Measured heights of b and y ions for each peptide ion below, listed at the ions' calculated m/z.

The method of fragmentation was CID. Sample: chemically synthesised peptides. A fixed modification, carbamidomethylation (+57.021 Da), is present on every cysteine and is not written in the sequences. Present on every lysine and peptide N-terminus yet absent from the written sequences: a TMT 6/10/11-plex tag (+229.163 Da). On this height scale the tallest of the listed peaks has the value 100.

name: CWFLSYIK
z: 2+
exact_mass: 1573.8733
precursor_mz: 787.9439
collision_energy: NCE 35
# mz;INTENSITY;Annotation
376.276;67;y1
390.201;39;b1
426.773;4;y5²⁺
489.360;37;y2
500.307;2;y6²⁺
576.280;32;b2
593.347;5;y7²⁺
652.423;100;y3
723.349;85;b3
739.455;99;y4
836.433;60;b4
852.539;61;y5
923.465;26;b5
999.608;54;y6
1086.528;23;b6
1185.687;49;y7
1199.612;37;b7

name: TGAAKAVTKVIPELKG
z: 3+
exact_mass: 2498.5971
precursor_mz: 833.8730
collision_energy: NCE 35
# mz;INTENSITY;Annotation
331.218;1;b1
388.239;1;b2
433.297;5;y2
444.289;2;b5²⁺
459.276;3;b3
479.808;3;b6²⁺
529.342;5;b7²⁺
530.314;3;b4
546.381;12;y3
579.866;2;b8²⁺
671.447;6;y8²⁺
675.424;3;y4
721.971;10;y9²⁺
758.495;57;b9²⁺
771.505;10;y10²⁺
772.477;90;y5
807.024;13;y11²⁺
808.029;80;b10²⁺
864.571;100;b11²⁺
885.561;18;y6
887.571;6;b5
958.609;5;b6
977.619;14;b13²⁺
984.629;8;y7
985.653;6;y12²⁺
1021.171;5;y13²⁺
1034.161;5;b14²⁺
1056.690;3;y14²⁺
1057.677;8;b7
1085.201;6;y15²⁺
1158.725;3;b8
1341.887;2;y8
1442.935;3;y9
1615.051;1;b10
1728.135;3;b11

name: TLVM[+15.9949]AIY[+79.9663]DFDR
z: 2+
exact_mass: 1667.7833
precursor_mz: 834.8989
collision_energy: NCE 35
# mz;INTENSITY;Annotation
290.146;1;y2
331.218;7;b1
437.214;32;y3
444.302;16;b2
543.370;28;b3
552.241;4;y4
563.717;1;y8²⁺
690.406;12;b4
761.443;8;b5
795.271;100;y5
874.527;14;b6
908.355;7;y6
979.392;15;y7
1117.557;5;b7
1126.427;12;y8
1225.496;8;y9
1232.583;26;b8
1338.580;5;y10
1379.652;4;b9
1494.679;16;b10

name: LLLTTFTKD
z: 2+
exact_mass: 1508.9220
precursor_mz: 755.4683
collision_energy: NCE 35
# mz;INTENSITY;Annotation
343.254;49;b1
456.338;75;b2
491.303;17;y2
527.803;2;y7²⁺
569.422;74;b3
584.345;1;y8²⁺
592.350;34;y3
670.470;41;b4
688.950;86;b8²⁺
739.419;35;y4
771.518;17;b5
840.466;57;y5
918.586;11;b6
941.514;100;y6
1019.634;16;b7
1054.598;76;y7
1167.682;68;y8

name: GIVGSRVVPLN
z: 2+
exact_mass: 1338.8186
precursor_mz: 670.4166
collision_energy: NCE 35
# mz;INTENSITY;Annotation
246.145;2;y2
287.192;13;b1
343.198;29;y3
400.276;53;b2
442.266;4;y4
449.787;21;b7²⁺
499.344;95;b3
547.848;24;b9²⁺
556.366;7;b4
604.390;100;b10²⁺
643.398;4;b5
697.436;2;y6
784.468;4;y7
799.499;3;b6
841.489;17;y8
898.567;7;b7
940.557;30;y9
997.636;58;b8
1053.641;6;y10
1094.688;3;b9
1207.772;3;b10

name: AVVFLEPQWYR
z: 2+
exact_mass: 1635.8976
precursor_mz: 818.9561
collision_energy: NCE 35
# mz;INTENSITY;Annotation
301.207;22;b1
338.182;2;y2
400.276;33;b2
499.344;31;b3
524.262;3;y3
619.322;1;y9²⁺
646.413;31;b4
652.320;1;y4
749.373;100;y5
759.497;28;b5
878.416;15;y6
888.539;73;b6
985.592;1;b7
991.500;20;y7
1113.651;10;b8
1138.568;39;y8
1237.636;34;y9
1299.730;2;b9
1336.705;18;y10
1462.793;2;b10